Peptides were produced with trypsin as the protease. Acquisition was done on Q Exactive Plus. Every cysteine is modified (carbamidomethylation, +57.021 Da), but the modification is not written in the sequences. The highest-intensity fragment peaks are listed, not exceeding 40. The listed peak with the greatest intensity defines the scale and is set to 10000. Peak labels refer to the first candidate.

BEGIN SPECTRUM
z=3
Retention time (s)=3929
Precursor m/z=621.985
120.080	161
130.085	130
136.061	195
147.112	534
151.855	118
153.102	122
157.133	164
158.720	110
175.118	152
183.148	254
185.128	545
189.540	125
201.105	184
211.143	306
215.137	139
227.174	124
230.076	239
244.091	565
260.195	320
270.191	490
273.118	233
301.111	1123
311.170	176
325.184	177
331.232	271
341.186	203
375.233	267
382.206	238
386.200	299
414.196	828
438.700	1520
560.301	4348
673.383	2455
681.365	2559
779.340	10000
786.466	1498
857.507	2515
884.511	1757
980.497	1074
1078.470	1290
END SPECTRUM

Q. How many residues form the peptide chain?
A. 17 residues in total.

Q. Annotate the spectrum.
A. 147.11 y1+ | 260.20 y2+ | 331.23 y3+ | 560.30 y6+ | 673.38 y7+ | 786.47 y8+ | 857.51 y9+ | 270.19 b2+ | 779.34 b6+ | 438.70 b7++ | 1078.47 b9+ | 130.09 y1-NH3+ | 681.37 b6-H3PO4+ | 341.19 b6-H3PO4++ | 980.50 b9-H3PO4+ | 157.13 AL-CO internal | 185.13 AL internal | 227.17 LL internal | 230.08 GGD internal | 244.09 EN internal | 301.11 GGDA internal

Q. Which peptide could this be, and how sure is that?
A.
  RLS(+79.97)VENPMALLGGDALK 0.99

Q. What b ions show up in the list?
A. b2, b6, b7 and b9.

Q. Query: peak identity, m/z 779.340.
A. m/z 779.340 is due to b6+, that is, the first 6 residues (RLSVEN), charge 1+.